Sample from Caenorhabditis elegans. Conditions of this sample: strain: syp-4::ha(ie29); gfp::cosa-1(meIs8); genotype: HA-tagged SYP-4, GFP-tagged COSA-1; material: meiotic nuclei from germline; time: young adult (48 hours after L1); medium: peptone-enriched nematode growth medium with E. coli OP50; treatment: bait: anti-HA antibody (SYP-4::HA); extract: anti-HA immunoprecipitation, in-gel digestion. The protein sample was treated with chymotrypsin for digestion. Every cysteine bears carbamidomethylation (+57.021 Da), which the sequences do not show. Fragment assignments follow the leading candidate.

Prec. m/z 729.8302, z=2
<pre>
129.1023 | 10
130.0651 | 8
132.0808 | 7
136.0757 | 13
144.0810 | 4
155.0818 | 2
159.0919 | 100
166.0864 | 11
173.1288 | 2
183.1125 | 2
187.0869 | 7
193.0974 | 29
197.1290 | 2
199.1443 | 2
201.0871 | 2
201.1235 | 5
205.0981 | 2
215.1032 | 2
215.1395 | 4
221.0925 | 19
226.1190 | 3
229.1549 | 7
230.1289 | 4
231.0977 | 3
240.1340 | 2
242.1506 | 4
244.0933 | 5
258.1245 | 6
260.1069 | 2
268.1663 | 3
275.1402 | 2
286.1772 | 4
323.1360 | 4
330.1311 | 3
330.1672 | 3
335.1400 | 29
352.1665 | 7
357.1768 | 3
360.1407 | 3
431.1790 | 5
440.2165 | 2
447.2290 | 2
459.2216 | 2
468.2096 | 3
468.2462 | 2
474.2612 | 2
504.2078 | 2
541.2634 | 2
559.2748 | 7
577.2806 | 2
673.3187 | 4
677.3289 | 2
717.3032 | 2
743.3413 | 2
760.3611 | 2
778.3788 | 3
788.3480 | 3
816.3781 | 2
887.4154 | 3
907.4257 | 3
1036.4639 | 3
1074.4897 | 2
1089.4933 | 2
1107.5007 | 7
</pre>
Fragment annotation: 166.09 y1; 352.17 y2; 221.09 b2; 677.33 b6; 778.38 b7; 907.43 b8; 1036.46 b9; 1107.50 b10; 330.17 b6-H2O²⁺; 760.36 b7-H2O; 1089.49 b10-H2O; 193.10 a2; 201.09 internal EA; 215.10 internal VD; 230.13 internal AW-CO; 231.10 internal TE; 258.12 internal AW; 330.13 internal EEA; 360.14 internal TEE; 431.18 internal TEEA; 459.22 internal DNKT; 136.08 imm(Y); 159.09 imm(W)
Sequence: GYVDNKTEEAWF
Reliability: near certain, 99%
PTMs: none
Molecular formula: C67H91N15O22
Calculated mass: 1457.6463 Da
Explained intensity: 58%
Neutral mass: 1457.646 Da
Residues the ladder does not order: G1-Y2, V3-K6